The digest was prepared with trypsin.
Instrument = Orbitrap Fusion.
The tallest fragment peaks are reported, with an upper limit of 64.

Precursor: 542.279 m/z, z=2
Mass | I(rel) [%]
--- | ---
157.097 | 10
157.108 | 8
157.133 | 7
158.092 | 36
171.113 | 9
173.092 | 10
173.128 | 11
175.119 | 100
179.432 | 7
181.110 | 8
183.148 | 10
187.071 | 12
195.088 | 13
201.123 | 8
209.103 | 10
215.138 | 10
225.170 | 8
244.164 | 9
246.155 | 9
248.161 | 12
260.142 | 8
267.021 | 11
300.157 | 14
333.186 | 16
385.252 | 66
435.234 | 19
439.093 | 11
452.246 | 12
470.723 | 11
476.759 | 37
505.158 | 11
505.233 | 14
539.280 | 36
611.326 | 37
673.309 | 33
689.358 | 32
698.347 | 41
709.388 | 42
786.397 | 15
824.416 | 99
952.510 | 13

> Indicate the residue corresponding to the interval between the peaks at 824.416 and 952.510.
The gap is 128.094, which matches lysine (K), residue mass 128.095.

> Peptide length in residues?
Residue count: 10.

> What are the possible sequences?
MKDGLSGFTK [0.99]

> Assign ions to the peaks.
y2 +TK 248.161
y4 +GF 452.246
y5 +S 539.280
y7 +GL 709.388
y8 +D 824.416
y9 +K 952.510
y9^2 476.759
b2 +MK 260.142

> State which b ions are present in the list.
b2.

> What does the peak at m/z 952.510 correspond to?
m/z 952.510 is assigned as y9, that is, the last 9 residues (KDGLSGFTK), charge 1+.